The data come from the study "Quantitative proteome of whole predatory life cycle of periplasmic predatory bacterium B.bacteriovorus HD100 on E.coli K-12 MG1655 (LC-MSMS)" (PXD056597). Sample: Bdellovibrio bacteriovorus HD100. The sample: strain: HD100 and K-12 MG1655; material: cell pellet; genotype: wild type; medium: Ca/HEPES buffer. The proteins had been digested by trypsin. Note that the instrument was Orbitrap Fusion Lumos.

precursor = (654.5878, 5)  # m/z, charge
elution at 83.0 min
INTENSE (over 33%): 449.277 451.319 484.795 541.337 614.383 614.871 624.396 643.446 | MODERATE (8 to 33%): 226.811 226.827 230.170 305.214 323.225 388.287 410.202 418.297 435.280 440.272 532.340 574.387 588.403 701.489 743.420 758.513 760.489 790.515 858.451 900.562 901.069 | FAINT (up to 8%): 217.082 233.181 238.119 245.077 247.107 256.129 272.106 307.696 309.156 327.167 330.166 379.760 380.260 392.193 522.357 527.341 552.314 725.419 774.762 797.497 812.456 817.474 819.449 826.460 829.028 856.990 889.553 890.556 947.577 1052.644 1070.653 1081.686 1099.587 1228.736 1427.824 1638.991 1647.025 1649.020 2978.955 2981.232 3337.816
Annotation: y1 +K(tmtpro) (451.32), y2 +Y (614.38), y2++ (307.70), y3 +E (743.42), y4 +D (858.45), b5 (760.49), b6++ +H (449.28), b7++ +A (484.80), b8++ +L (541.34), b9 +F (1228.74), b9++ (614.87), b12+++ +PIK(tmtpro) (624.40), y3-H2O (725.42), b6-H2O++ (440.27), DE-CO internal (217.08), PGT-H2O internal (238.12), DE internal (245.08), PGT internal (256.13), PGTA internal (327.17), TID internal (330.17), PIK(tmtpro) internal (643.45), FPIK(tmtpro) internal (790.52), cleaved tag (305.21)
Sequence: (tmtpro)-ALLASHALFPIK(tmtpro)PGTATIDEYK(tmtpro) (prob. 90%)
Modifications: a TMTpro tag on the N-terminus, a TMTpro tag on K12 and a TMTpro tag on K22
Calculated monoisotopic mass: 3267.9053 Da
Precursor error: -0.8 ppm
Matched intensity: 64%
Protein: Protein BatD (batD, Q6MJI6)
Position in protein: 287-308
Protein's organism: Bdellovibrio bacteriovorus
Precursor neutral mass: 3267.903 Da
Residues whose order the peaks leave open: A1-S5, P10-K12, P13-I18